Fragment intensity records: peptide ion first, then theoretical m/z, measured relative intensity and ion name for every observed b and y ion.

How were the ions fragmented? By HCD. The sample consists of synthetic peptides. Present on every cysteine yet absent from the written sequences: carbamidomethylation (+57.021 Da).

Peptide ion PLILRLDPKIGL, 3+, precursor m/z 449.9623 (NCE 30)
peak 132.102 21 = y1
peak 189.123 27 = y2
peak 211.144 51 = b2
peak 297.210 4 = b5^2
peak 302.207 16 = y3
peak 324.228 5 = b3
peak 411.266 34 = b7^2
peak 430.302 4 = y4
peak 456.287 5 = y8^2
peak 512.829 23 = y9^2
peak 523.840 13 = b9^2
peak 527.355 100 = y5
peak 569.371 92 = y10^2
peak 580.382 7 = b10^2
peak 608.892 5 = b11^2
peak 625.913 77 = y11^2
peak 642.382 2 = y6
peak 821.524 24 = b7
peak 1024.651 2 = y9
peak 1046.672 4 = b9

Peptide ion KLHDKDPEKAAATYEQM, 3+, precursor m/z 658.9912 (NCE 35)
peak 150.058 100 = y1
peak 242.186 13 = b2
peak 278.117 39 = y2
peak 369.201 7 = b6^2
peak 379.245 22 = b3
peak 482.248 7 = b8^2
peak 494.272 37 = b4
peak 546.296 6 = b9^2
peak 581.814 15 = b10^2
peak 617.333 28 = b11^2
peak 622.367 13 = b5
peak 652.852 19 = b12^2
peak 703.375 54 = b13^2
peak 737.394 41 = b6
peak 784.907 31 = b14^2
peak 849.428 20 = b15^2
peak 963.489 11 = b8
peak 1091.584 7 = b9
peak 1162.621 7 = b10
peak 1233.659 4 = b11

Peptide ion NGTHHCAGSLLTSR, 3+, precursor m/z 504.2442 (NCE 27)
peak 172.072 6 = b2
peak 175.119 5 = y1
peak 238.645 6 = y4^2
peak 262.151 9 = y2
peak 273.119 2 = b3
peak 274.122 2 = b5^2
peak 295.187 3 = y5^2
peak 354.138 17 = b6^2
peak 363.199 75 = y3
peak 389.656 15 = b7^2
peak 418.167 24 = b8^2
peak 461.683 30 = b9^2
peak 476.283 100 = y4
peak 482.748 5 = y9^2
peak 518.225 16 = b10^2
peak 547.237 10 = b5
peak 551.277 17 = y10^2
peak 574.767 4 = b11^2
peak 589.367 32 = y5
peak 619.807 24 = y11^2
peak 670.330 16 = y12^2
peak 676.399 23 = y6
peak 698.841 24 = y13^2
peak 707.268 3 = b6
peak 733.420 53 = y7
peak 778.305 3 = b7
peak 804.457 17 = y8
peak 835.326 4 = b8
peak 922.358 9 = b9
peak 964.488 5 = y9
peak 1035.443 4 = b10
peak 1101.547 2 = y10

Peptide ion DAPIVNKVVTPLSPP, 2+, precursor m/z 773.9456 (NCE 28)
peak 116.071 4 = y1
peak 213.123 100 = y2
peak 284.124 2 = b3
peak 300.155 10 = y3
peak 397.208 3 = b4
peak 496.277 3 = b5
peak 510.292 10 = y5
peak 611.340 4 = y6
peak 667.888 1 = b13^2
peak 680.914 2 = y13^2
peak 837.483 4 = b8
peak 936.551 6 = b9
peak 937.572 2 = y9
peak 1037.599 12 = b10
peak 1134.652 2 = b11
peak 1150.683 2 = y11
peak 1247.736 4 = b12
peak 1334.768 20 = b13

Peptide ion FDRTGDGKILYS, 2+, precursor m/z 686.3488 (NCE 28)
peak 263.103 2 = b2
peak 269.113 41 = y2
peak 382.197 9 = y3
peak 419.204 7 = b3
peak 439.212 30 = b8^2
peak 495.281 3 = y4
peak 495.754 81 = b9^2
peak 520.251 3 = b4
peak 552.296 100 = b10^2
peak 555.301 16 = y10^2
peak 633.828 84 = b11^2
peak 680.398 7 = y6
peak 692.300 31 = b6
peak 749.321 8 = b7
peak 877.416 31 = b8
peak 990.500 31 = b9
peak 1103.584 19 = b10

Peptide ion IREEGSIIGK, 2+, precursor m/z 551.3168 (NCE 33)
peak 147.113 27 = y1
peak 204.134 100 = y2
peak 270.192 3 = b2
peak 317.218 28 = y3
peak 336.669 2 = b6^2
peak 399.235 2 = b3
peak 430.302 2 = y4
peak 494.775 1 = y9^2
peak 528.278 7 = b4
peak 574.356 2 = y6
peak 585.299 4 = b5
peak 672.331 55 = b6
peak 785.415 99 = b7
peak 832.441 3 = y8
peak 898.499 42 = b8
peak 955.521 19 = b9